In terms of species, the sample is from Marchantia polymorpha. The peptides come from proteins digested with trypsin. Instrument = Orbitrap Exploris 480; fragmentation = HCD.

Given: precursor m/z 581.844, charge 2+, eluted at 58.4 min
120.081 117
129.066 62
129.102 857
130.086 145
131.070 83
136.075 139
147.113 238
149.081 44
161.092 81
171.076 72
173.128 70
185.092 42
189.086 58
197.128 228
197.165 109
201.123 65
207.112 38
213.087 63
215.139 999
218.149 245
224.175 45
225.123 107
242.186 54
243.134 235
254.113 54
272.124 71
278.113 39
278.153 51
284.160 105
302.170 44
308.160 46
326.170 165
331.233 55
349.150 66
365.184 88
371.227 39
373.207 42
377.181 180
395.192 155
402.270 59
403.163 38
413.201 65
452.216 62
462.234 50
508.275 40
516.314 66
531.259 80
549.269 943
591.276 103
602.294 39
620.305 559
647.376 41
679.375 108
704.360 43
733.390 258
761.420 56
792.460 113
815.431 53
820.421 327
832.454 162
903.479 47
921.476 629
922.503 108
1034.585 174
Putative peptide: KIELYNAIAK
Probability: 0.50
Lower-ranked matches: KLELYNAIAK (confidence 0.50)
Peak assignments (top candidate):
y1-H2O+	129.102
y1-NH3+	130.086
immonium Y	136.075
y1+	147.113
y2-NH3+	201.123
y2+	218.149
b2-H2O+	224.175
b2+	242.186
y3+	331.233
b3+	371.227
y4+	402.270
y5+	516.314
b5+	647.376
y6+	679.375
b6+	761.420
y7+	792.460
b7-NH3+	815.431
b7+	832.454
y9+	1034.585
Probably co-isolated: EITSLAPSSMK [z=2] - b2+ 243.134, y2+ 278.153, y3+ 365.184, y4+ 452.216, y5+ 549.269, y6+ 620.305, y7+ 733.390, y8+ 820.421